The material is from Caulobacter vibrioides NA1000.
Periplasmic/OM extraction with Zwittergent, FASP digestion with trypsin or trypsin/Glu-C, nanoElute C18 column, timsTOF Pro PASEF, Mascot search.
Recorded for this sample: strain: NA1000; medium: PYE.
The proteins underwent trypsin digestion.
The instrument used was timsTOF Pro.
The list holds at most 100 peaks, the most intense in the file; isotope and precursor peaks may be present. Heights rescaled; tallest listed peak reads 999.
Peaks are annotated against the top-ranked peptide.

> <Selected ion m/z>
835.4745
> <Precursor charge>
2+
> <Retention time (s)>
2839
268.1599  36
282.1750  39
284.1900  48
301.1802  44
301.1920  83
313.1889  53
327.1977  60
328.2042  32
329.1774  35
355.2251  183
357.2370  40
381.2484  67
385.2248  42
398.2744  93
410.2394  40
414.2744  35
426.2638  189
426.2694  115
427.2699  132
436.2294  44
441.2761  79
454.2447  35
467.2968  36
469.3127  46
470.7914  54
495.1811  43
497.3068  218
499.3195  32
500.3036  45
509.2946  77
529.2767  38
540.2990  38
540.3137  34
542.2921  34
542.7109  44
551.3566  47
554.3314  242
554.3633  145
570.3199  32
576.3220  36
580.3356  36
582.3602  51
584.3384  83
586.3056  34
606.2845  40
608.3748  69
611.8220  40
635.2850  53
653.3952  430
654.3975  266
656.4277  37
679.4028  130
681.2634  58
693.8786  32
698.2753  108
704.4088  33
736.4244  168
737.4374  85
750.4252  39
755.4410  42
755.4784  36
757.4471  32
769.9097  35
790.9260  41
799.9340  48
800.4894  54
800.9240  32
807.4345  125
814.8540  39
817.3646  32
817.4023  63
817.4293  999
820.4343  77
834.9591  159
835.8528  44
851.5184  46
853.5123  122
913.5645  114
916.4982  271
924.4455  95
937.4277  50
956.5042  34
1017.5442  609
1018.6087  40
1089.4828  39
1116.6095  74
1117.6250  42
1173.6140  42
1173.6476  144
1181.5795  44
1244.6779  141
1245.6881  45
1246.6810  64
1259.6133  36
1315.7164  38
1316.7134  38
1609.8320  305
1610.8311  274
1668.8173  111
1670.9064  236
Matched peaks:
ion	m/z
y(8)+	817.4293
y(10)+	1017.5442
b(8)+	653.3952
y(9)+	916.4982
b(8)+ 13C	654.3975
b(7)+	554.3314
b(6)+	497.3068
b(9)-H2O+	736.4244
y(12)+	1173.6476
y(13)+	1244.6779
b(10)+	853.5123
b(5)+	426.2694
a(5)+	398.2744
y(11)+	1116.6095
y(13)+ 13C2	1246.6810
a(6)+	469.3127
y(13)+ 13C	1245.6881
y(3)+	436.2294
y(16)++	750.4252
internal PGGGLF	529.2767
y(14)+	1315.7164
y(14)+ 13C	1316.7134
y(15)++	693.8786
Leading candidate: AVLAAAGVTVPGGGLFNR 99%
Elemental formula: C75H124N22O21
Calculated monoisotopic mass: 1668.9311 Da
Precursor mass error: +2.0 ppm
Explained intensity: 45%
Stretches of unproven order: A1-V2, P11-L15, F16-R18